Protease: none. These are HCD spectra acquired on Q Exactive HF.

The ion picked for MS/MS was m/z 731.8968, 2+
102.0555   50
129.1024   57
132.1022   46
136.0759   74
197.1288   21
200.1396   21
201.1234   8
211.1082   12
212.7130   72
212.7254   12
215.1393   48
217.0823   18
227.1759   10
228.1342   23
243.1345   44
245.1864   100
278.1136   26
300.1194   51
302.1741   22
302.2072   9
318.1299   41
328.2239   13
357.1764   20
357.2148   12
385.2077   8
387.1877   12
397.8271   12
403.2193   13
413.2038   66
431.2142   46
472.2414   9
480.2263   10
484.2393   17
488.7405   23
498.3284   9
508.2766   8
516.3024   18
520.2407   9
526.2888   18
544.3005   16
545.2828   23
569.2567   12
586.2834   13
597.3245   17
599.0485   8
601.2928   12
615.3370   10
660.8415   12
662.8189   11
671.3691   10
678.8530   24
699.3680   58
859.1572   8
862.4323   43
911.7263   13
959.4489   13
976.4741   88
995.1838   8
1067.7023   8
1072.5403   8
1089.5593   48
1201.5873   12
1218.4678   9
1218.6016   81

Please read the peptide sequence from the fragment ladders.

The precursor at m/z 731.8968 with charge 2+ has a neutral mass of 1461.779 Da.

For the b series, read from the N-terminus and start from a proton (1.007):
b? 357.2148: +356.2075 = a gap (residues unknown)
b? 472.2414: +115.0266 = D
b? 586.2834: +114.0420 = N
b? 699.3680: +113.0846 = L/I
b? 862.4323: +163.0643 = Y
b? 976.4741: +114.0418 = N
b? 1089.5593: +113.0852 = L/I
b? 1218.6016: +129.0423 = E
MH+ - H2O - last b ion: 226.17 = a mass that would fit L/I + L/I

Together the steps give [356.2075 Da]DNLYNLE[226.17 Da], with each open stretch written as its mass. Each L may be isoleucine.

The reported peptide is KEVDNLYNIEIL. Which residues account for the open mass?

Gap 356.2075 -> KEV (356.206)
Gap 226.17 -> IL (226.168)
The peptide's calculated mass is 1461.772 Da.

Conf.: secure
Peak identities: 245.1864: y2; 976.4741: b8; 1218.6016: b10; 136.0759: imm Y; 699.3680: b6; 102.0555: imm E; 1089.5593: b9; 215.1393: internal IE-CO; 132.1022: y1; 243.1345: internal IE; 862.4323: b7; 278.1136: internal YN; 545.2828: b9++; 488.7405: b8++; 228.1342: internal NL; 200.1396: internal NL-CO; 357.1764: internal NIE; 959.4489: b8-NH3; 586.2834: b5; 357.2148: b3; 601.2928: b10-NH3++; 569.2567: b5-NH3; 227.1759: y2-H2O; 671.3691: a6; 480.2263: b8-NH3++; 520.2407: internal YNIE; 472.2414: b4; 1072.5403: b9-NH3